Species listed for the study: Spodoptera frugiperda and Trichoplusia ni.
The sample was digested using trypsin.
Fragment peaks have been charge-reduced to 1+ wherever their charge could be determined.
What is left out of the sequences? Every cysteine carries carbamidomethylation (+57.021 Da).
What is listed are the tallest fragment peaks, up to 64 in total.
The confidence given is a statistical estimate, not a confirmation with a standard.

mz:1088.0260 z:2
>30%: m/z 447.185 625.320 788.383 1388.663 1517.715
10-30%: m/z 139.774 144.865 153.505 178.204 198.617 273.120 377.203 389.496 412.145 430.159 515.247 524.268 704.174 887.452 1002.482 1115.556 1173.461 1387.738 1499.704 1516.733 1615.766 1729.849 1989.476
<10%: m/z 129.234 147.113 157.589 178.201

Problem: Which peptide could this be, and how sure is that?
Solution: SSSNALVQGSEIDVYTFTEK
Est. probability: 0.99
Runners-up: none close

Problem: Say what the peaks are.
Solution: 147.113 = y1; 377.203 = y3; 524.268 = y4; 625.320 = y5; 788.383 = y6; 887.452 = y7; 1002.482 = y8; 1115.556 = y9; 1388.663 = y12; 1516.733 = y13; 1615.766 = y14; 447.185 = b5; 1499.704 = y13-NH3; 430.159 = b5-NH3; 273.120 = internal SNA

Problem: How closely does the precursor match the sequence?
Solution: The calculated m/z comes out at 1088.0262, for an error of -0.2 ppm.

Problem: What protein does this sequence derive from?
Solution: Uncharacterized protein LOC113495895 (LOC113495895, A0A7E5VRC4, Trichoplusia ni), residues 317 to 336.